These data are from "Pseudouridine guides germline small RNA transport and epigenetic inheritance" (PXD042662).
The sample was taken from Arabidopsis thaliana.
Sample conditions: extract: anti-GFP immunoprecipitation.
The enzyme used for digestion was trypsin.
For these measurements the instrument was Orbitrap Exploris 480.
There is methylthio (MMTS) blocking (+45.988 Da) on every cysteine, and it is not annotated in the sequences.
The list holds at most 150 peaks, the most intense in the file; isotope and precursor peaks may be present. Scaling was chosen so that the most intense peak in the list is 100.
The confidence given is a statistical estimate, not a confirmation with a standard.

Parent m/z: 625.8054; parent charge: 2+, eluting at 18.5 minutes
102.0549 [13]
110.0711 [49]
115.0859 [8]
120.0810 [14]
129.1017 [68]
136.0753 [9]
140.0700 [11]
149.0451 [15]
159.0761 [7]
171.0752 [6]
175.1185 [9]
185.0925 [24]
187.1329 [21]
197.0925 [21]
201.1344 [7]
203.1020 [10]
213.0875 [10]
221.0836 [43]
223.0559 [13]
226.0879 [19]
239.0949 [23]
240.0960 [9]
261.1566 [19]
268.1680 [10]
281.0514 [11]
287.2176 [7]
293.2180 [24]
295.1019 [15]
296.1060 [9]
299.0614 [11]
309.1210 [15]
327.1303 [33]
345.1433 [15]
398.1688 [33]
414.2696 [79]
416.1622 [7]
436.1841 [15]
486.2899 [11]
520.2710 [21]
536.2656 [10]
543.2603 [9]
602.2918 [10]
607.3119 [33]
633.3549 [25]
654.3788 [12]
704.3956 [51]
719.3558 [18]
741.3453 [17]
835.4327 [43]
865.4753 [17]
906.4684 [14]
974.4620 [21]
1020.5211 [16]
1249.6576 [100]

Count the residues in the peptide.
Number of residues: 12.

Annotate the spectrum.
261.16 y2; 520.27 y5; 633.35 y6; 704.40 y7; 835.43 y8; 906.47 y9; 1020.52 y10; 345.14 b3; 129.10 y1-H2O; 213.09 b2-H2O; 327.13 b3-H2O; 398.17 b4-H2O; 102.05 a1; 203.10 a2

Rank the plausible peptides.
1. ETNAMALSTANK (firm, 99%)

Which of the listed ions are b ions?
b3.

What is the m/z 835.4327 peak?
The peak at m/z 835.4327 is assigned to y8, which represents the last 8 residues (MALSTANK), charge 1+.

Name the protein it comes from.
Pyridoxine/pyridoxamine 5'-phosphate oxidase 1, chloroplastic (PPOX1, Q9LTX3), residues 356 to 367; it is shared, with other genes numbering 2.

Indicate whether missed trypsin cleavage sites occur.
It has none.